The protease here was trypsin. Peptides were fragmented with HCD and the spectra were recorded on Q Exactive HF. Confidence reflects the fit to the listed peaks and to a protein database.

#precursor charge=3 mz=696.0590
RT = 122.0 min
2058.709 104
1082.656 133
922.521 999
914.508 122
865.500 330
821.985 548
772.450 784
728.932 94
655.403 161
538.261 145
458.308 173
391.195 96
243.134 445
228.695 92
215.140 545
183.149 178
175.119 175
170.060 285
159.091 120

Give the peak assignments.
175.119 = y1, 458.308 = y4, 1082.656 = y10, 655.403 = y12 2+, 728.932 = y13 2+, 772.450 = y14 2+, 821.985 = y15 2+, 865.500 = y16 2+, 922.521 = y17 2+, 243.134 = b2, 215.140 = a2

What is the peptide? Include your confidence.
LENSVSFARPLVLSDIVAR
Chance of being right: 99%